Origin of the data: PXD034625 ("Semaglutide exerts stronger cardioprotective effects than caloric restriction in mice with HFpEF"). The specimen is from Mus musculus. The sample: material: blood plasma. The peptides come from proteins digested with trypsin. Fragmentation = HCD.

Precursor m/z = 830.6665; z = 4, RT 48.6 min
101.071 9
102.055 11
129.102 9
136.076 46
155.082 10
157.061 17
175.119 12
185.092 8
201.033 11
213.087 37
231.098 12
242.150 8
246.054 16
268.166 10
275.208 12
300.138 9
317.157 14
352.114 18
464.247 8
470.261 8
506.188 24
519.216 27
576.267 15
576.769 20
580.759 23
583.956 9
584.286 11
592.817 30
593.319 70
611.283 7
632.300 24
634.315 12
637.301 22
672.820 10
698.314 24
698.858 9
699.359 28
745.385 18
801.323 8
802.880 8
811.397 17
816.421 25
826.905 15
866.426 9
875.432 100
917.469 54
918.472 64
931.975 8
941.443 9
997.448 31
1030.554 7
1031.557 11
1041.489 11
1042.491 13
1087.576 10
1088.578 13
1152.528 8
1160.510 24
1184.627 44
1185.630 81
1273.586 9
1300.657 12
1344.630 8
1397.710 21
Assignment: SPEEGAETPVYLALLPPDAEGPHGQFVQDKK (0.90)
Modified residues: none | Elemental formula: C149H227N37O49 | Calculated monoisotopic mass: 3318.6408 Da | Precursor error: -1.2 ppm | Explained intensity: 25% | Bond coverage: 10 of 30 | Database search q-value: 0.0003 | Protein's organism: Mus musculus | Residues the ladder does not order: S1-P2, E3-T8, P9-V10, P17-D29
Marked peaks:
ion	m/z
Imm-Q	101.07
Imm-E	102.06
y1-H2O	129.10
Imm-Y	136.08
b2	185.09
y2	275.21
y16^3	583.96
y16^3+i	584.29
b8	801.32
y15^2	826.91
y16-H2O^2	866.43
y16^2	875.43
y17^2	931.98
b10	997.45
b11	1160.51
b12	1273.59
b13	1344.63